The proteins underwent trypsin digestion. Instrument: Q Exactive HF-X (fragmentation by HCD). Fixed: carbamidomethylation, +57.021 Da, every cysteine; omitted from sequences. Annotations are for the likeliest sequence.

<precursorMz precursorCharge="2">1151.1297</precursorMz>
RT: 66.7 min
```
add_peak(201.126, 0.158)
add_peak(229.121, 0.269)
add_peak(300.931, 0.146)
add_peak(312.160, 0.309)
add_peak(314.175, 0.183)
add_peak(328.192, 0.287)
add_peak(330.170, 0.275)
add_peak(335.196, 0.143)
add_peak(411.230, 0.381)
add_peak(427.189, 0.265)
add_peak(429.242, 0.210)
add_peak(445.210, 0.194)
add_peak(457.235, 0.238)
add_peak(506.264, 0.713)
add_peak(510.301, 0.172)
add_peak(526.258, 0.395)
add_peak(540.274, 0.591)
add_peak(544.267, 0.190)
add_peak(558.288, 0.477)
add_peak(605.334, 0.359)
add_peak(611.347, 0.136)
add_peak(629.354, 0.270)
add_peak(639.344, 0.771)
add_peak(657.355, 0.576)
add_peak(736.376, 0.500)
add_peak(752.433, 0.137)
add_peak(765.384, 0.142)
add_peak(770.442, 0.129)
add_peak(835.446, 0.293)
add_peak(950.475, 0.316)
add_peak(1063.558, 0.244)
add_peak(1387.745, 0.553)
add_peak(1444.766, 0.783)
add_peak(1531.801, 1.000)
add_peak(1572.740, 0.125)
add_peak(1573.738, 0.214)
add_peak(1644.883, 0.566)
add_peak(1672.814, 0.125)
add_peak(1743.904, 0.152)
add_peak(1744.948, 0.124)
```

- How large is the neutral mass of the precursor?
  2300.245 Da, which is the difference m/z − 1.00728 multiplied by 2.

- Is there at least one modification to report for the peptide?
  The answer is no.

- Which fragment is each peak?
  y3 +STK = 335.196 | y5 +GN = 506.264 | y6 +V = 605.334 | y7 +M = 736.376 | y8 +V = 835.446 | y9 +D = 950.475 | y10 +L = 1063.558 | y13 +PNL = 1387.745 | y14 +G = 1444.766 | y15 +S = 1531.801 | y16 +I = 1644.883 | b2 +LD = 229.121 | b3 +V = 328.192 | b4 +E = 457.235 | b5 +T = 558.288 | b6 +V = 657.355 | b7 +I = 770.442 | b5-H2O = 540.274 | b6-H2O = 639.344 | b7-H2O = 752.433 | a2 = 201.126 | a4 = 429.242 | VET-H2O internal = 312.160 | VET internal = 330.170

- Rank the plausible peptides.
  LDVETVISGPNLLDVMVGNSTK (probable)